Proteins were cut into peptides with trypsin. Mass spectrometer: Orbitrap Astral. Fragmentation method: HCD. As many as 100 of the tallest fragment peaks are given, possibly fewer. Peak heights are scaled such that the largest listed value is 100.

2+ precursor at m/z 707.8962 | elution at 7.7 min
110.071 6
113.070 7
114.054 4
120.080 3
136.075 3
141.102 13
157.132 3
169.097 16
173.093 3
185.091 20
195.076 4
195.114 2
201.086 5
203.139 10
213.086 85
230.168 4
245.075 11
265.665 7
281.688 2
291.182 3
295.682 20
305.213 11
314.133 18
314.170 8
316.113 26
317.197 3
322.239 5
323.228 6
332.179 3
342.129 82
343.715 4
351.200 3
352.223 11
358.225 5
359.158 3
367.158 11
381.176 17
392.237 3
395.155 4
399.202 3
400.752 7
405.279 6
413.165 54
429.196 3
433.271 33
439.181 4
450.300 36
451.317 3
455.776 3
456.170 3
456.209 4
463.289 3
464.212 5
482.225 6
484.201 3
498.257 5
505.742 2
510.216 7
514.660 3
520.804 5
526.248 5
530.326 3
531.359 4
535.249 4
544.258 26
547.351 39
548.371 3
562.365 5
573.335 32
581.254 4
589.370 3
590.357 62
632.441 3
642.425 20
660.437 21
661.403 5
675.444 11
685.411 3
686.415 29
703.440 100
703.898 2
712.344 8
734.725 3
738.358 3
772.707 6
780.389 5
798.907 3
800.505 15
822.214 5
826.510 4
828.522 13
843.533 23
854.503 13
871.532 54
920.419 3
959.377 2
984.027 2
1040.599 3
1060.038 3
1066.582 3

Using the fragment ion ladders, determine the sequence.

Since the precursor at m/z 707.8962 has charge 2+, its neutral mass is 1413.778 Da.

We read the y series from the C-terminus, starting from water plus a proton (19.018):
y2 203.139: +184.121 = perhaps A + L/I (order unknown)
y3 332.179: +129.040 = E
y5 544.258: +212.079 = perhaps D + P (order unknown)
y7 712.344: +168.086 = perhaps A + P (order unknown)
Remainder from the last y ion to MH+: 702.44 = residues left unassigned

Here is the b series, read from the N-terminus and starting from a proton (1.007):
b1 433.271: +432.264 = Q with the terminal +304.21
b2 590.357: +157.086 = R(+0.98)
b3 703.440: +113.083 = L/I
b4 800.505: +97.065 = P
b5 871.532: +71.027 = A

Partial sequence: [+304.2071]-QR[+0.9840]LPA[gap 212.079]E[gap 184.121]. Each L may be isoleucine.

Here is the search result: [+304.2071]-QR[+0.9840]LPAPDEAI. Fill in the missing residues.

212.079: PD, 212.080 by calculation
184.121: AI, 184.121 by calculation
The peptide's calculated mass is 1413.779 Da.

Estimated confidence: fairly high, 90%
Peak assignments: 203.139: y2, 332.179: y3, 544.258: y5, 712.344: y7, 433.271: b1, 590.357: b2, 703.440: b3, 800.505: b4, 871.532: b5, 314.170: y3-H2O, 429.196: y4-H2O, 526.248: y5-H2O, 573.335: b2-NH3, 686.415: b3-NH3, 854.503: b5-NH3, 1066.582: b7-NH3, 405.279: a1, 562.365: a2, 675.444: a3, 843.533: a5, 316.113: int. DEA, 342.129: int. PDE, 381.176: int. PAPD, 413.165: int. APDE, 510.216: int. PAPDE, 581.254: int. PAPDEA, 305.213: whole tag